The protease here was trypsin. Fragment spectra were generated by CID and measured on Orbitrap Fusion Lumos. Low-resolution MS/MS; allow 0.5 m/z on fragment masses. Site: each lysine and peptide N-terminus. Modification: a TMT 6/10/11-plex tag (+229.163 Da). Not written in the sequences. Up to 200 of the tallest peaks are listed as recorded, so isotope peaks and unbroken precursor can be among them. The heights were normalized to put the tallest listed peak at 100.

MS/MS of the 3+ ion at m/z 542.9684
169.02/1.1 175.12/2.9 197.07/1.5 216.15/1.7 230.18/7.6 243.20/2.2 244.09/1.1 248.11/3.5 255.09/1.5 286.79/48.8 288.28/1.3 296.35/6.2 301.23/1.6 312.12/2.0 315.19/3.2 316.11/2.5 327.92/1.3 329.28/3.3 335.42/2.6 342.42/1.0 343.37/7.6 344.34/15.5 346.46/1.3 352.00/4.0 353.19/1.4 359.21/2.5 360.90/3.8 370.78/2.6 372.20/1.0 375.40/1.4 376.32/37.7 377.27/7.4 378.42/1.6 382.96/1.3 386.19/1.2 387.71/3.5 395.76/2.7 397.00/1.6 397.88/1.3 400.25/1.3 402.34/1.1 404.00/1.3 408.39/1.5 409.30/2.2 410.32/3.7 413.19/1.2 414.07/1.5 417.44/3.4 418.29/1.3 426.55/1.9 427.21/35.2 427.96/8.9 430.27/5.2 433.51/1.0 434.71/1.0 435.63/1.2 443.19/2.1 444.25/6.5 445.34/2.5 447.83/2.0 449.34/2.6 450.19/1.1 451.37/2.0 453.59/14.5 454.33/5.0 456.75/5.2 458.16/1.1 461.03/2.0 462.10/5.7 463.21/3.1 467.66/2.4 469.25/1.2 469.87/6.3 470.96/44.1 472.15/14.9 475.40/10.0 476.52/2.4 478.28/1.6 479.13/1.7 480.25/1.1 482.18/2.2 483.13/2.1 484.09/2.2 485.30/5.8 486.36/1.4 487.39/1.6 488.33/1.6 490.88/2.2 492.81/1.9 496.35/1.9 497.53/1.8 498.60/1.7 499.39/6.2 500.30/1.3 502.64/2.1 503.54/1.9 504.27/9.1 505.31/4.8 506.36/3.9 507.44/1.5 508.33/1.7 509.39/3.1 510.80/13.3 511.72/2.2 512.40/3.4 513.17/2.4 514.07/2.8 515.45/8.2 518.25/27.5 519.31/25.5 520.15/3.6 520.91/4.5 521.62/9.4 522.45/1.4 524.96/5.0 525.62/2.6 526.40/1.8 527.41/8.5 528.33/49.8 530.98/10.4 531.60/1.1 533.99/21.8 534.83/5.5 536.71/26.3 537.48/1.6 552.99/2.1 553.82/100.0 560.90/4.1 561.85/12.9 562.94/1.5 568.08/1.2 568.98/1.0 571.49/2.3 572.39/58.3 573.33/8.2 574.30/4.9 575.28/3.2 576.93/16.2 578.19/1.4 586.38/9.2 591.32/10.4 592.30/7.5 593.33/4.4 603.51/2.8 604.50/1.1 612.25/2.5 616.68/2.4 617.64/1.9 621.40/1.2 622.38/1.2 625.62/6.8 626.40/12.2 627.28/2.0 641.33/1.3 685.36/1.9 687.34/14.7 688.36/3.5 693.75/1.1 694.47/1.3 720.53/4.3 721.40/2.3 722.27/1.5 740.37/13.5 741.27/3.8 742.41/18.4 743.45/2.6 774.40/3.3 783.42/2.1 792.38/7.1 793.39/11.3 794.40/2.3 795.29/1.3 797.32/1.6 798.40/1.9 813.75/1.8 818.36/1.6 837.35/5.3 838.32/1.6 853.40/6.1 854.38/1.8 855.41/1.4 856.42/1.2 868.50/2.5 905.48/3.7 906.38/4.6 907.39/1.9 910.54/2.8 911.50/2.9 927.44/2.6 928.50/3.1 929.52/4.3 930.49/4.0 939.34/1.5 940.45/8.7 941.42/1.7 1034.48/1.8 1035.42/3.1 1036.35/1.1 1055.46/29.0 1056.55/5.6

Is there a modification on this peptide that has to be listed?
Yes, it has oxidation on M4.

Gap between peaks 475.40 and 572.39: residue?
Between the peaks lies a gap of 96.99, matching proline (P), for which the residue mass is 97.05.

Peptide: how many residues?
The peptide has 10 residues.

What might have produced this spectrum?
AYEM[+15.9949]LSDPVK
Match probability: 0.99
Runners-up: n/a

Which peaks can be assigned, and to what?
376.32 (y1) | 475.40 (y2) | 572.39 (y3) | 286.79 (y3 2+) | 687.34 (y4) | 344.34 (y4 2+) | 774.40 (y5) | 518.25 (y7 2+) | 740.37 (b4) | 853.40 (b5) | 427.21 (b5 2+) | 940.45 (b6) | 470.96 (b6 2+) | 1055.46 (b7) | 528.33 (b7 2+) | 576.93 (b8 2+) | 626.40 (b9 2+) | 377.27 (y1 isotope) | 476.52 (y2 isotope) | 573.33 (y3 isotope) | 688.36 (y4 isotope) | 741.27 (b4 isotope) | 854.38 (b5 isotope) | 941.42 (b6 isotope) | 1056.55 (b7 isotope)

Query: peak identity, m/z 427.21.
The annotation at m/z 427.21 is b5 2+, which stands for the first 5 residues (AYEML), charge 2+.

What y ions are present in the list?
y1, y2, y3, y4, y5 and y7.